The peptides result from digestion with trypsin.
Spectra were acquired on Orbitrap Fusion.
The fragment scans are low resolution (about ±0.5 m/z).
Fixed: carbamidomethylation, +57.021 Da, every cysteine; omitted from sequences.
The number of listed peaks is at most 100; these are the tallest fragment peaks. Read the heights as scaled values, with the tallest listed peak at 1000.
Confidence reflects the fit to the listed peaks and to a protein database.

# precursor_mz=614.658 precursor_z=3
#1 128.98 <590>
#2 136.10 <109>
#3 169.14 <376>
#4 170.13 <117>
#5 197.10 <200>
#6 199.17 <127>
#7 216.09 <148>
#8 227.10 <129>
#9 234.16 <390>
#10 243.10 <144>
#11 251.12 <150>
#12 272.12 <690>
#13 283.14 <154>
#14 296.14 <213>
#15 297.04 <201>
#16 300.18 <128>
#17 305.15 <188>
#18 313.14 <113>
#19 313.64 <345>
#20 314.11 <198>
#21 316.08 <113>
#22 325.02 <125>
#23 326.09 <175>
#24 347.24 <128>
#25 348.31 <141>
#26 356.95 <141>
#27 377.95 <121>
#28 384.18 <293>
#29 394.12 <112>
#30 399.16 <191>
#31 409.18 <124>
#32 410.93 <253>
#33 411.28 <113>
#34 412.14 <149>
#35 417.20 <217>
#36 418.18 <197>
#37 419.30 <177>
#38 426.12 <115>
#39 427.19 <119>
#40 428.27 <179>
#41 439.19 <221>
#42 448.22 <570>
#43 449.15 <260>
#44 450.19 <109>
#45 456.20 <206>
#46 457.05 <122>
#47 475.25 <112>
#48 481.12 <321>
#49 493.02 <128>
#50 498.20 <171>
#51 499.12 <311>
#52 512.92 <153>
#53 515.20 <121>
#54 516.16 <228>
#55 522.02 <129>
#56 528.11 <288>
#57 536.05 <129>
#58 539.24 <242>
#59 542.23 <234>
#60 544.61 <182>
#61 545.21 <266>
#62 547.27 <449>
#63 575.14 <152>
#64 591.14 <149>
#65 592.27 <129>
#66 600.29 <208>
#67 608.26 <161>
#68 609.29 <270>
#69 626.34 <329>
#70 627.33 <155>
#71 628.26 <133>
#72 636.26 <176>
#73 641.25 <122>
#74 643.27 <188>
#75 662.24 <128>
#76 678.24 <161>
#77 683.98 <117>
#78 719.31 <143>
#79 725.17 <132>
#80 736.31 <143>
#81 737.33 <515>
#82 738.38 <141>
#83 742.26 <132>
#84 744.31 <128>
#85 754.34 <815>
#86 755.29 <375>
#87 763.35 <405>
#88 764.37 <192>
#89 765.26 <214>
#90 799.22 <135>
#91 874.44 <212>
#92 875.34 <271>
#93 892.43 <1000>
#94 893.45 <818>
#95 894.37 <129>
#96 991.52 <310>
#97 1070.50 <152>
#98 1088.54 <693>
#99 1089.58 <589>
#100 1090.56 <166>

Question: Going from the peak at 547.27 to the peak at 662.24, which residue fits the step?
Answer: The difference is 114.97, which corresponds to aspartate (D), residue mass 115.03.

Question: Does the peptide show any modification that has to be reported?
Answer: No reportable modification.

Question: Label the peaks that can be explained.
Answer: y2 +SK 234.16; y3 +L 347.24; y4 +T 448.22; y5 +V 547.27; y6 +D 662.24; y7 +T 763.35; y8 +E 892.43; y9 +V 991.52; y10 +P 1088.54; y14(2+) 765.26; b2 +KS 216.09; b3 +P 313.14; b4 +A 384.18; b5 +N 498.20; b6 +Q 626.34; b6(2+) 313.64; b7 +Q 754.34; b8(2+) +P 426.12; y1-H2O 128.98; b3-NH3 296.14; b6-H2O 608.26; b7-H2O 736.31; b7-NH3 737.33; b6+i 627.33; b7-NH3+i 738.38; b7+i 755.29; y7+i 764.37; y10+i 1089.58

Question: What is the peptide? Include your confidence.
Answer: KSPANQQPVETDVTLSK (prob. 0.99)

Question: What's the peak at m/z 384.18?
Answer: The peak at m/z 384.18 is assigned to b4, which represents the first 4 residues (KSPA), charge 1+.